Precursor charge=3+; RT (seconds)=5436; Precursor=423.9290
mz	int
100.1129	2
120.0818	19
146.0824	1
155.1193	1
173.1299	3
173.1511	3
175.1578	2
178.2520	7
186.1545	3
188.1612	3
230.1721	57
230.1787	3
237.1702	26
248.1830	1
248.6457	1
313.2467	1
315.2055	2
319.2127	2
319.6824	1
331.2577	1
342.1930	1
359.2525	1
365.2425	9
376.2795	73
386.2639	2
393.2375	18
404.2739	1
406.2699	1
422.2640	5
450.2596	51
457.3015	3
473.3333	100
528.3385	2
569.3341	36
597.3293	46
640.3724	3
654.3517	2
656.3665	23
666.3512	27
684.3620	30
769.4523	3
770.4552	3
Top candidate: (tmt)-YGFSLPK(tmt)
Assignment confidence: secure
Modified residues: a TMT 6/10/11-plex tag on the N-terminus and a TMT 6/10/11-plex tag on K7 | Theoretical neutral mass: 1268.7535 Da | Mass error: +9.2 ppm | Intensity explained: 90% | Bonds covered: 6 of 6 | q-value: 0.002 | Protein: Large ribosomal subunit protein uL4 (rplD, B8G1W7) | Location: 97-103 | Protein's organism: Desulfitobacterium hafniense | Measured neutral mass: 1268.765 Da
Marked peaks:
376.2795: y1
473.3333: y2
237.1702: y2++
393.2375: b1
450.2596: b2
597.3293: b3
684.3620: b4
359.2525: y1-NH3
666.3512: b4-H2O
365.2425: a1
422.2640: a2
569.3341: a3
656.3665: a4
120.0818: Imm-F
230.1721: cleaved tag

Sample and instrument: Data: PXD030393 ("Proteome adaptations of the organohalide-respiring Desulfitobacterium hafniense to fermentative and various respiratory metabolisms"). The sample under study is from Desulfitobacterium hafniense DCB-2. Conditions of this sample: strain: DCB-2; material: cells; extract: OFF-Gel peptide fraction; fraction: 12. The digestion used trypsin. Fragment spectra were generated by HCD and measured on Orbitrap Fusion Lumos.